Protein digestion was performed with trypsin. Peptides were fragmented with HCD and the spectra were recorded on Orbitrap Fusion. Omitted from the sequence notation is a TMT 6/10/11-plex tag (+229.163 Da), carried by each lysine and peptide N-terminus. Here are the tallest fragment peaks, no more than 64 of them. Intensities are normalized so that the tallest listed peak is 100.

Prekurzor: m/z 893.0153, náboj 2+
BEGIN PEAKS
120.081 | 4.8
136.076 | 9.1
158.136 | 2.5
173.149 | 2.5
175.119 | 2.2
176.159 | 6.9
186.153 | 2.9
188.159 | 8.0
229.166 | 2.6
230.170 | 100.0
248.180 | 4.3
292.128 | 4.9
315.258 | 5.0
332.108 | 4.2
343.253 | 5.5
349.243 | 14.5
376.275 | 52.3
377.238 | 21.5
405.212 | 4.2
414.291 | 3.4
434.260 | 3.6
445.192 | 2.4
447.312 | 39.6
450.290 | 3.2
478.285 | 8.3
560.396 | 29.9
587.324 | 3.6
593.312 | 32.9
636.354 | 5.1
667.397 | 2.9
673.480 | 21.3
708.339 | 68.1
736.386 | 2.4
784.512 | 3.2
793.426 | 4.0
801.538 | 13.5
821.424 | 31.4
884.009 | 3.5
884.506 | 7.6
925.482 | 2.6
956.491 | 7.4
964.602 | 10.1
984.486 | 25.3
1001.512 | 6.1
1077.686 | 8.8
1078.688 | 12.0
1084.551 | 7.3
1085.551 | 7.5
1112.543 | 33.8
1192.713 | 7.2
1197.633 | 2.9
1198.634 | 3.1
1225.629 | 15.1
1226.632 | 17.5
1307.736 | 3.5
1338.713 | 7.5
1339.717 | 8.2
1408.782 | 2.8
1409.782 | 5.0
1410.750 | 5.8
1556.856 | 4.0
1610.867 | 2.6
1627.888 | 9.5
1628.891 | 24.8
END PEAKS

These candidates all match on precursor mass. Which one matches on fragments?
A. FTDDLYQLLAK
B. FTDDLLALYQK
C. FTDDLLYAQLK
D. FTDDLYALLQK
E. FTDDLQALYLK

FTDDLYQLLAK, choice A. In terms of matched b and y ions, the counts are 19 for A, 12 for B, 11 for C, 13 for D and 11 for E.

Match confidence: 99%
Peak identities:
120.081  F immonium
136.076  Y immonium
230.170  cleaved tag
292.128  internal YQ
332.108  internal TDD
349.243  a1
376.275  y1
377.238  b1
405.212  internal LYQ
445.192  internal TDDL
447.312  y2
450.290  a2
478.285  b2
560.396  y3
593.312  b3
673.480  y4
708.339  b4
784.512  y5-NH3
793.426  a5
801.538  y5
821.424  b5
884.009  parent-H2O++
884.506  parent-NH3++
956.491  a6
964.602  y6
984.486  b6
1077.686  y7
1084.551  a7
1085.551  a7 isotope
1112.543  b7
1192.713  y8
1197.633  a8
1198.634  a8 isotope
1225.629  b8
1226.632  b8 isotope
1307.736  y9
1338.713  b9
1339.717  b9 isotope
1408.782  y10